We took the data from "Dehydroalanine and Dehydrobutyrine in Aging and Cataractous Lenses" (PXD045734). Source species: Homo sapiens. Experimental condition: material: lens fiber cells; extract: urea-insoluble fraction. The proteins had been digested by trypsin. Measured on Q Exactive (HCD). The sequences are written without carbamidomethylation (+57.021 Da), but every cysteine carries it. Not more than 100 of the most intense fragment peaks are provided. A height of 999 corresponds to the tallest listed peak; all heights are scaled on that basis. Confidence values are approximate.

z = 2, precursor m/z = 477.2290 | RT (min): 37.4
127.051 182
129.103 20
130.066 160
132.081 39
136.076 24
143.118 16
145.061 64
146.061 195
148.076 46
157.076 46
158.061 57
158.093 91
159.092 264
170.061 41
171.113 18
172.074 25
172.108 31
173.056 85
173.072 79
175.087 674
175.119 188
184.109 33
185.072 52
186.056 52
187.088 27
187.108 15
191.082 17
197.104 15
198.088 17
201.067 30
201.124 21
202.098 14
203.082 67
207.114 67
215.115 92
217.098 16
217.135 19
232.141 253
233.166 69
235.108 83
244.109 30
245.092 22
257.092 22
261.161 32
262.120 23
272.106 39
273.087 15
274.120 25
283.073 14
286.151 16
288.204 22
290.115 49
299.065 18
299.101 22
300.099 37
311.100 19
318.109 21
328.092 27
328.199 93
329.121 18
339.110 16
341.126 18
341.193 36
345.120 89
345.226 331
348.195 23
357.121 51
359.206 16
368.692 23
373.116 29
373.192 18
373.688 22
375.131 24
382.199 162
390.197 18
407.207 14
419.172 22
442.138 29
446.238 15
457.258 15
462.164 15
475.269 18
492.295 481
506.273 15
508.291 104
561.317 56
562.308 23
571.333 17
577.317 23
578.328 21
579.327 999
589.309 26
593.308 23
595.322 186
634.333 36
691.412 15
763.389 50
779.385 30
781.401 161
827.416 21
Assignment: GDW(ox)SFLGR
Chance of being right: 90%
Could also be: none found
Modified residues: oxidation on W3 | Molecular formula: C43H60N12O13 | Calculated monoisotopic mass: 952.4403 Da | Error: +3.3 ppm | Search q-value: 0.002 | Protein's organism: Homo sapiens | Stretches of unproven order: G1-D2
Labelled peaks: y5 579.327, y4 492.295, y3 345.226, Imm-W 159.092, y2 232.141, y1 175.119, y6-H2O++ 382.199, y6 781.401, y3-NH3 328.199, y2-NH3 215.115, y1-NH3 158.093, b2 173.056, int(SF) 235.108, int(FL-CO) 233.166, int(SF-CO) 207.114, a2 145.061, y5-H2O 561.317, b3-H2O 357.121, y6-H2O 763.389, int(W(ox)S) 290.115, int(W(ox)S-H2O) 272.106, int(FL) 261.161, b3 375.131, int(SFL) 348.195, int(W(ox)S-CO) 262.120, int(DW(ox)) 318.109, y4-NH3 475.269, int(LG) 171.113, int(LG-CO) 143.118, int(SF-H2O) 217.098, b4 462.164